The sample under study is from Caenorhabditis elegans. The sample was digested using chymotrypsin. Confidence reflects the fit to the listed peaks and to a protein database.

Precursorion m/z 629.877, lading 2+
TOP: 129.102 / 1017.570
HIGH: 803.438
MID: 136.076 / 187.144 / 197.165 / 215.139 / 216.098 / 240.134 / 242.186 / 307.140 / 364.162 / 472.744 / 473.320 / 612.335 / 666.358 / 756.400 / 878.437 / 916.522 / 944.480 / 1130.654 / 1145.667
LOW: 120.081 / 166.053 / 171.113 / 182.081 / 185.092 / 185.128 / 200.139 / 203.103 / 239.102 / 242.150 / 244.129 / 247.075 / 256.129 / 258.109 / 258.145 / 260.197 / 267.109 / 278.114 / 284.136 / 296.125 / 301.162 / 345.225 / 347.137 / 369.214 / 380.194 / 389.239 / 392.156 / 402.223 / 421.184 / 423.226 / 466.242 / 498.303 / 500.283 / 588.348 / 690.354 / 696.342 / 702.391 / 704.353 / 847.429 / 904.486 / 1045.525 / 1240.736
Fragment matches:
b_2 242.186
y_3 345.225
y_7++ 402.223
y_4 473.320
y_9-H2O++ 500.283
y_5 588.348
y_6 702.391
y_7 803.438
y_8 916.522
y_9 1017.570
y_10 1130.654
Interpretation: KITITNDKGRL (99%)
PTMs: none
Elemental formula: C54H99N17O17
Calculated monoisotopic mass: 1257.7405 Da
Bonds covered: 8 of 10
Protein match: Heat shock protein hsp-1 (hsp-1, P09446)
Neutral mass: 1257.739 Da
Specificity: one end was not made by the enzyme